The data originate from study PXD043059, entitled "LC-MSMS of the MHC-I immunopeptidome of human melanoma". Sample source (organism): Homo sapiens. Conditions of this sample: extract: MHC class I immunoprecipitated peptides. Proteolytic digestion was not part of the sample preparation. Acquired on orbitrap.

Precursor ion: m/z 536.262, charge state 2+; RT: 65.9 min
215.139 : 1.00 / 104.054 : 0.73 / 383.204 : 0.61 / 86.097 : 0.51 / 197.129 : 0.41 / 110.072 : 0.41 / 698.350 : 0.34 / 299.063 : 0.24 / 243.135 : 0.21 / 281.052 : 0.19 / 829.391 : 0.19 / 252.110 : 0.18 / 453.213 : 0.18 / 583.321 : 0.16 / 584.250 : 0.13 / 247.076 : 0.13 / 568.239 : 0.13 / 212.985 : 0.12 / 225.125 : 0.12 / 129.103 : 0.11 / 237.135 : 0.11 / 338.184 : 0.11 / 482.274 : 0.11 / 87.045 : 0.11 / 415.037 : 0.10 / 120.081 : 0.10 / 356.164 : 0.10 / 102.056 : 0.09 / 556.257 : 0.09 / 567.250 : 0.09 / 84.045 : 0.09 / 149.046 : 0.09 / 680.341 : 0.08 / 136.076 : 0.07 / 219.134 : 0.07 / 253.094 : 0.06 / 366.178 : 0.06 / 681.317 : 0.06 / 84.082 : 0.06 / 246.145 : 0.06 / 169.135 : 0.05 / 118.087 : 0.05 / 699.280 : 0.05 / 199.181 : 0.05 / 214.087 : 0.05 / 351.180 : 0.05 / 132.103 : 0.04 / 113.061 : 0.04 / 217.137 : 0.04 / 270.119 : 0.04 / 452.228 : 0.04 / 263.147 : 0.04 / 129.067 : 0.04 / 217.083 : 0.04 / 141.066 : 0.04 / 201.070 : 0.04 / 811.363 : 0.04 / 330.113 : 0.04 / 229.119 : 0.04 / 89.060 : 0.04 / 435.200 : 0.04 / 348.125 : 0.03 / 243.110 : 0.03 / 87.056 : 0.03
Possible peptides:
1) ELMDTVHNL (99%)
Modifications: none
Elemental formula: C45H74N12O16S
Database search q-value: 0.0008
Organism: Homo sapiens
Peaks accounted for: E-H2O immonium = 84.045, L/I immonium = 86.097, N immonium = 87.056, a1 = 102.056, M immonium = 104.054, H immonium = 110.072, y1 = 132.103, a2 = 215.139, internal DT = 217.083, b2-H2O = 225.125, y2-NH3 = 229.119, internal VH = 237.135, b2 = 243.135, y2 = 246.145, internal MD = 247.076, internal HN = 252.110, internal MDT-H2O = 330.113, internal TVH = 338.184, internal MDT = 348.125, internal VHN = 351.180, b3-H2O = 356.164, y3-NH3 = 366.178, y3 = 383.204, internal TVHN = 452.228, internal DTVH = 453.213, y4 = 482.274, y5 = 583.321, y6-H2O = 680.341, y6-NH3 = 681.317, y6 = 698.350, y7 = 829.391